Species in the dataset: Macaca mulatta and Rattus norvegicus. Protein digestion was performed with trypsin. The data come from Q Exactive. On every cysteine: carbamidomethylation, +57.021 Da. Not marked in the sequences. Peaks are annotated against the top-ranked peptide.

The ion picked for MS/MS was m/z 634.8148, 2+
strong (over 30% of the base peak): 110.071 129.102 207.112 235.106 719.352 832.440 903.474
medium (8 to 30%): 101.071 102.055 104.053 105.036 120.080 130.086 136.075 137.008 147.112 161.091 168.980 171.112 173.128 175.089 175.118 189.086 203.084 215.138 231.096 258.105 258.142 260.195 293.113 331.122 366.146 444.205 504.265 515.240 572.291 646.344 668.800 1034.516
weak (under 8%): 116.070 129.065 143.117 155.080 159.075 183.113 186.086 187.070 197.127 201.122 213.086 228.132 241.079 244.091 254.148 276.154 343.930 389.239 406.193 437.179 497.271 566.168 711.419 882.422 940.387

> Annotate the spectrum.
- 101.071: imm Q
- 104.053: imm M
- 120.080: imm F
- 129.102: y1-H2O
- 130.086: y1-NH3
- 147.112: y1
- 173.128: int. LS-CO
- 175.089: int. MA-CO
- 183.113: int. LS-H2O
- 201.122: int. LS
- 203.084: int. MA
- 207.112: a2
- 235.106: b2
- 244.091: int. QD
- 258.142: y2-H2O
- 276.154: y2
- 331.122: int. SQD
- 366.146: b3
- 389.239: y3
- 437.179: b4
- 444.205: int. LSQD
- 504.265: y4
- 719.352: y6
- 832.440: y7
- 903.474: y8
- 1034.516: y9

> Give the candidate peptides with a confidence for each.
SFMALSQDIQ(+0.98)K
Posterior probability: 0.99